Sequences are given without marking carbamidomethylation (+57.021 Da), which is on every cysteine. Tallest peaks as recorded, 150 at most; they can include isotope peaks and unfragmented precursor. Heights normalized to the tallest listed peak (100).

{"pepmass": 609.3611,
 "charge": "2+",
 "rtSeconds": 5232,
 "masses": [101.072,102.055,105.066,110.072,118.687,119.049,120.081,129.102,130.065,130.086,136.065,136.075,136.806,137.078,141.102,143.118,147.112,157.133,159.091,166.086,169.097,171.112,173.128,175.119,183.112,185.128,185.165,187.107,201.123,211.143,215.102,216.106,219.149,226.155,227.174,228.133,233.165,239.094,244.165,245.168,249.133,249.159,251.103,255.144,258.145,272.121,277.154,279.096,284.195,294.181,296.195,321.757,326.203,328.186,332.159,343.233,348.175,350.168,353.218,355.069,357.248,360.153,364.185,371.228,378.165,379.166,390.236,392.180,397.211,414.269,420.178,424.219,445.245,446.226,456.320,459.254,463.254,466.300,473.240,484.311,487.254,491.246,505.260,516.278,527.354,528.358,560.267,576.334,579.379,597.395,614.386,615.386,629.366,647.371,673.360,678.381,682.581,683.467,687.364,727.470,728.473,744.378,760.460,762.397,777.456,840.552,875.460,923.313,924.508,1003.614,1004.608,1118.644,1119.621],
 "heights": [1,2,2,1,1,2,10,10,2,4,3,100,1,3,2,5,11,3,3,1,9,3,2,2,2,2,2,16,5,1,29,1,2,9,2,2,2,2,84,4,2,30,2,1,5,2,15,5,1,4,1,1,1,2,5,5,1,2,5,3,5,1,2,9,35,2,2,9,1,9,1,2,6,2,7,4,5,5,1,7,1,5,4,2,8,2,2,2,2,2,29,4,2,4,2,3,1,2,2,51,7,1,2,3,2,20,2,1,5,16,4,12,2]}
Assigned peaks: 147.112 -> y1 +K | 244.165 -> y2 +P | 357.248 -> y3 +I | 414.269 -> y4 +G | 527.354 -> y5 +L | 614.386 -> y6 +S | 727.470 -> y7 +L | 840.552 -> y8 +L | 1003.614 -> y9 +Y | 1118.644 -> y10 +D | 215.102 -> b2 +VD | 378.165 -> b3 +Y | 491.246 -> b4 +L | 129.102 -> y1-H2O | 130.086 -> y1-NH3 | 226.155 -> y2-H2O | 360.153 -> b3-H2O | 473.240 -> b4-H2O | 673.360 -> b6-H2O | 187.107 -> a2 | 350.168 -> a3 | 463.254 -> a4 | 143.118 -> internal LG-CO | 171.112 -> internal LG | 173.128 -> internal LS-CO | 183.112 -> internal LS-H2O | 201.123 -> internal LS | 211.143 -> internal IP | 227.174 -> internal LL | 249.159 -> internal YL-CO | 251.103 -> internal DY-CO | 258.145 -> internal SLG | 277.154 -> internal YL | 279.096 -> internal DY | 284.195 -> internal LGI | 371.228 -> internal LSLG | 390.236 -> internal YLL | 392.180 -> internal DYL | 136.075 -> Y immonium | 137.078 -> Y immonium+i | 216.106 -> b2+i | 245.168 -> y2+i | 379.166 -> b3+i | 528.358 -> y5+i | 615.386 -> y6+i | 728.473 -> y7+i
Call: VDYLLSLGIPK (prob. 0.99)
Molecular formula: C58H96N12O16 | Calculated monoisotopic mass: 1216.7067 Da | Explained intensity: 77% | Backbone bonds with an ion: 10 of 10 | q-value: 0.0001 | Species: Marchantia polymorpha | Residues whose order the peaks leave open: none

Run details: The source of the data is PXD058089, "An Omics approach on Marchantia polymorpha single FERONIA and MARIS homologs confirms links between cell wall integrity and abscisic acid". Biological source: Marchantia polymorpha. enzyme=trypsin. Acquisition details: instrument Q Exactive Plus, fragmentation HCD.